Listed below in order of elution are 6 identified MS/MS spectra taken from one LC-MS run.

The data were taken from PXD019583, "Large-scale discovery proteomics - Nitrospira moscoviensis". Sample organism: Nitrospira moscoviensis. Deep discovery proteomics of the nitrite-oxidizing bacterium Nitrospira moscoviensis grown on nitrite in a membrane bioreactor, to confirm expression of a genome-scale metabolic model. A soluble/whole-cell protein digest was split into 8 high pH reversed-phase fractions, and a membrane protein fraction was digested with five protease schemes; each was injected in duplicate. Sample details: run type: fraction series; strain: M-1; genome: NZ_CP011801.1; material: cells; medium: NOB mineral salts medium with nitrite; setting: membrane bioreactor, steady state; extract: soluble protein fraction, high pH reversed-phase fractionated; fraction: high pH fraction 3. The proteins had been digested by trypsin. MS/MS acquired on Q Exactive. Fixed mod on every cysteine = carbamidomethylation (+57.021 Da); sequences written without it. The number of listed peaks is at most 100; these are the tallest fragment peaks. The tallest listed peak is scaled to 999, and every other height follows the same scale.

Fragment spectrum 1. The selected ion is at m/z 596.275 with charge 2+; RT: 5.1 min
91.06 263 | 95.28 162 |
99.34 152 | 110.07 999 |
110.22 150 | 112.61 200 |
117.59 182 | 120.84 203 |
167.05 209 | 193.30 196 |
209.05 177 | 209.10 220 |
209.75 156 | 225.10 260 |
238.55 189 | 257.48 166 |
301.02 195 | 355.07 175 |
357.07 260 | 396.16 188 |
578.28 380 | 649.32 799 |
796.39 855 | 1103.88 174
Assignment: GNSHFATSTNR
Confidence: 90%
Fragment assignments: 110.07 = immonium H, 225.10 = internal SH, 396.16 = b4, 578.28 = y5, 649.32 = y6, 796.39 = y7

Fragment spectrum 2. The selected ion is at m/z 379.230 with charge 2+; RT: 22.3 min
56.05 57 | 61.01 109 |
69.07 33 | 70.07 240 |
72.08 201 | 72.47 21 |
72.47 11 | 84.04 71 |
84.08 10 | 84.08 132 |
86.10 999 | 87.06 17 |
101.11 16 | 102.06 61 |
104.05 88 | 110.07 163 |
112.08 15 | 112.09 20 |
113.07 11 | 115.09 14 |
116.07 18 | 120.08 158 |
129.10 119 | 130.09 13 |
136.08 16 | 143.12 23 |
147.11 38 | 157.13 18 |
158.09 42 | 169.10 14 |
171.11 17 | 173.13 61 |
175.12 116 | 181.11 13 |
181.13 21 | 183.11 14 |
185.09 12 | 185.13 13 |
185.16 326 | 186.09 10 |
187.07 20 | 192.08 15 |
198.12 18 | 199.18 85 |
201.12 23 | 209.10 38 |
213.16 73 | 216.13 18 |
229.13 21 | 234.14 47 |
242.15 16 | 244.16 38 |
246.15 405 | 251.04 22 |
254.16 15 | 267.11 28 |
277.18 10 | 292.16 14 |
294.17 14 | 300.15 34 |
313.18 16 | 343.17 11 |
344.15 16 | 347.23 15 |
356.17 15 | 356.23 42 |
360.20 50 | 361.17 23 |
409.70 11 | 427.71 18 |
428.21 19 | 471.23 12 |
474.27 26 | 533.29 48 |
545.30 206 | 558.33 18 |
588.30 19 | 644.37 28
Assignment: IVALDAR
Confidence: 95%
Fragment assignments: 72.08 = immonium V, 86.10 = immonium L/I, 112.09 = immonium R-NH3, 143.12 = internal VA-CO, 157.13 = internal AL-CO, 158.09 = y1-NH3, 171.11 = internal VA, 175.12 = y1, 185.13 = internal AL, 185.16 = a2, 187.07 = internal DA, 213.16 = b2, 229.13 = y2-NH3, 246.15 = y2, 300.15 = internal ALD, 343.17 = y3-H2O, 344.15 = y3-NH3, 474.27 = y4, 545.30 = y5, 644.37 = y6

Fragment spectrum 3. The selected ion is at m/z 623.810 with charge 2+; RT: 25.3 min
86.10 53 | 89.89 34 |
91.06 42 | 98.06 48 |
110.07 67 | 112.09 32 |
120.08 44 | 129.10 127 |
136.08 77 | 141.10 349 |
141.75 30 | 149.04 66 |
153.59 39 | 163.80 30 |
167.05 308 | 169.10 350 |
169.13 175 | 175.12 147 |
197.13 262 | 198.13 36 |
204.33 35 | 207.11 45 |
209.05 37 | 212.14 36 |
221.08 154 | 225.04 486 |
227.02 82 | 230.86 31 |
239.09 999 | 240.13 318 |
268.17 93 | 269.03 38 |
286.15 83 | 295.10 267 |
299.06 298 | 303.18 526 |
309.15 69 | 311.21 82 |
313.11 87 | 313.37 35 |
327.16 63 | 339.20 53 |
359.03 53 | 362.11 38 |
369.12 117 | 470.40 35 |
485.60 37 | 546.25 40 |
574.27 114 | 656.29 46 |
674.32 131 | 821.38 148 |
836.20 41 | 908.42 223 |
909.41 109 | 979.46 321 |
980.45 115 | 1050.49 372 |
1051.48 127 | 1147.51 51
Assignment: VPAASFQQDQR
Confidence: 99%
Fragment assignments: 112.09 = immonium R-NH3, 120.08 = immonium F, 169.13 = a2, 175.12 = y1, 197.13 = b2, 198.13 = b2 isotope, 240.13 = internal PAA, 268.17 = b3, 286.15 = y2-NH3, 303.18 = y2, 311.21 = a4, 327.16 = internal PAAS, 339.20 = b4, 546.25 = y4, 574.27 = y10^2+, 674.32 = y5, 821.38 = y6, 908.42 = y7, 979.46 = y8, 1050.49 = y9

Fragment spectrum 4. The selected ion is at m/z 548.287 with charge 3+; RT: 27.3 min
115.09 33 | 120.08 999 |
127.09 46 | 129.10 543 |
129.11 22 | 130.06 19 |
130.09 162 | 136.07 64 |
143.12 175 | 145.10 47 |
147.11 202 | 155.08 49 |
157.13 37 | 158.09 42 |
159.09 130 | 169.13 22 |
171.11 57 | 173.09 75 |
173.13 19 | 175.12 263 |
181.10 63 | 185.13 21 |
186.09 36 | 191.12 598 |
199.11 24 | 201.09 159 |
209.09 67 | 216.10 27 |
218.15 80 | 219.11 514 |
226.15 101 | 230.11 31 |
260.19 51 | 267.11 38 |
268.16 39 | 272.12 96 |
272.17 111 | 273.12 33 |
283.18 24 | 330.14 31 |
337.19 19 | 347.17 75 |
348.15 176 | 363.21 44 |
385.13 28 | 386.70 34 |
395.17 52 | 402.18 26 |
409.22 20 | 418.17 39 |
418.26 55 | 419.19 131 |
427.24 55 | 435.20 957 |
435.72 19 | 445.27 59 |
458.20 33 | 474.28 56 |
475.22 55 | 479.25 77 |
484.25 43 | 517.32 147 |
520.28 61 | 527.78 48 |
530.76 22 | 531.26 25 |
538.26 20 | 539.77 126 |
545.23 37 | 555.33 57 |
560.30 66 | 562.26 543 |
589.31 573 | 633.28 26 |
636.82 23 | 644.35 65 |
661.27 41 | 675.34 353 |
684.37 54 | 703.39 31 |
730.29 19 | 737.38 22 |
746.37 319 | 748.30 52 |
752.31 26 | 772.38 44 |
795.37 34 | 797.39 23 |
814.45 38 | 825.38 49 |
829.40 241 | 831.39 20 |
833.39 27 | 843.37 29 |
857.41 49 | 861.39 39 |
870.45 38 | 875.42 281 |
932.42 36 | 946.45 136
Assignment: AVFRDPKGPDDGQLK
Confidence: 99%
Fragment assignments: 120.08 = immonium F, 129.10 = y1-H2O, 129.11 = immonium R, 130.09 = y1-NH3, 143.12 = a2, 147.11 = y1, 171.11 = b2, 260.19 = y2, 283.18 = internal PKG, 385.13 = internal GPDD, 386.70 = y7^2+, 427.24 = b8-H2O^2+, 445.27 = y4, 474.28 = b4, 479.25 = y9^2+, 527.78 = y10^2+, 560.30 = y5, 589.31 = b5, 772.38 = y7, 814.45 = b7, 829.40 = y8
Likely interfering peptide: FAEAISQGDR [z=2] - 175.12 = y1, 219.11 = b2, 347.17 = y3, 348.15 = b3, 419.19 = b4, 475.22 = y4, 562.26 = y5, 675.34 = y6, 746.37 = y7, 875.42 = y8, 946.45 = y9

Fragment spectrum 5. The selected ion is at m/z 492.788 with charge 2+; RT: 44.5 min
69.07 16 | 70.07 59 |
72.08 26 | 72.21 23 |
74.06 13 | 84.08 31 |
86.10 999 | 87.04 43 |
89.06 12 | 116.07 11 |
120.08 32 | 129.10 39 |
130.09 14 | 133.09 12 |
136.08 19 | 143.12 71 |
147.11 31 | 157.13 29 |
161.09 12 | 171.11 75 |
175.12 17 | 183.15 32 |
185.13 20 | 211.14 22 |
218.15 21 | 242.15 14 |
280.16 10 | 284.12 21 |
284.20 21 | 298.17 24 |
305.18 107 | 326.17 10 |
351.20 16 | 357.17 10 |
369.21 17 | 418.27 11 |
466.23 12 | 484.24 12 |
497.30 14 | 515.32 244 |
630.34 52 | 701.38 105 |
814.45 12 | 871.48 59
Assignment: LGIADPISAK
Confidence: 99%
Fragment assignments: 70.07 = immonium P, 84.08 = immonium K-NH3, 86.10 = immonium L/I, 129.10 = y1-H2O, 130.09 = y1-NH3, 143.12 = a2, 147.11 = y1, 157.13 = internal IA-CO, 171.11 = b2, 183.15 = internal PI-CO, 185.13 = internal IA, 211.14 = internal PI, 218.15 = y2, 242.15 = internal GIA, 280.16 = internal PIS-H2O, 284.12 = internal ADP, 284.20 = b3, 298.17 = internal PIS, 305.18 = y3, 326.17 = internal DPI, 357.17 = internal GIAD, 369.21 = internal PISA, 418.27 = y4, 497.30 = y5-H2O, 515.32 = y5, 630.34 = y6, 701.38 = y7, 871.48 = y9

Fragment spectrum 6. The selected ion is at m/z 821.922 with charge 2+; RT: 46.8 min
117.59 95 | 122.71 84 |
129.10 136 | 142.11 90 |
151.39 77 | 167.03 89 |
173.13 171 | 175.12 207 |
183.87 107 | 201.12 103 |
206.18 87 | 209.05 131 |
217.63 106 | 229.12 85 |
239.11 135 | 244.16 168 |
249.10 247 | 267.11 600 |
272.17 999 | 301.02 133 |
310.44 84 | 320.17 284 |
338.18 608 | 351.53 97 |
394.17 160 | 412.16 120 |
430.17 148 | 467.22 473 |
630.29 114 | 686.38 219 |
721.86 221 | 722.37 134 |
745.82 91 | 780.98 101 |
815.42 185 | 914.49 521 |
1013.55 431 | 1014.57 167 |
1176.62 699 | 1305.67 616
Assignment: TVHEYVVESVVEPR
Confidence: 99%
Fragment assignments: 173.13 = a2, 175.12 = y1, 201.12 = b2, 229.12 = internal VE, 239.11 = internal HE-CO, 249.10 = internal HE-H2O, 267.11 = internal HE, 272.17 = y2, 320.17 = b3-H2O, 338.18 = b3, 430.17 = internal HEY, 467.22 = b4, 630.29 = b5, 686.38 = y6, 721.86 = y12^2+, 815.42 = y7, 914.49 = y8, 1013.55 = y9, 1176.62 = y10, 1305.67 = y11